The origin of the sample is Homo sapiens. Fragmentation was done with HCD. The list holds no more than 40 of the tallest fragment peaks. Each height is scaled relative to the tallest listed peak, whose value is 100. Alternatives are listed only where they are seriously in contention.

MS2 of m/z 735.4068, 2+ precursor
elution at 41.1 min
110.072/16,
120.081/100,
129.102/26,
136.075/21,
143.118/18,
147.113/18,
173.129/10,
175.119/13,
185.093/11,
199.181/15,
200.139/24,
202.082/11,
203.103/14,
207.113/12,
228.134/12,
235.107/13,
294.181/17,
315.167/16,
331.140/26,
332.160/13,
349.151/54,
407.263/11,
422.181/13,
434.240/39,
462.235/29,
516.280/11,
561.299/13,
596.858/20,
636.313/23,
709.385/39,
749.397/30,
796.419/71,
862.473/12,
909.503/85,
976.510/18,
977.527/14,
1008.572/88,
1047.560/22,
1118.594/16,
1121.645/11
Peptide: FSNIVLSGGSTLFK - 99%
PTMs: none | Calculated monoisotopic mass: 1468.7926 Da | Share of listed intensity explained: 70% | From protein: Alpha-centractin (ACTR1A, P61163) | Neutral mass: 1468.799 Da | Order taken from the database: F1-S2, G8-T11
Interpreted peaks: imm. F (120.081); y10 (1008.572); y9 (909.503); y8 (796.419); b3 (349.151); a4 (434.240); y7 (709.385); b4 (462.235); b3-H2O (331.140); y1-H2O (129.102); int. NI-CO (200.139); y1 (147.113); y2 (294.181); int. SNI (315.167); b5 (561.299); b2 (235.107); int. NI (228.134); a2 (207.113); y11 (1121.645); int. SN (202.082); y3 (407.263)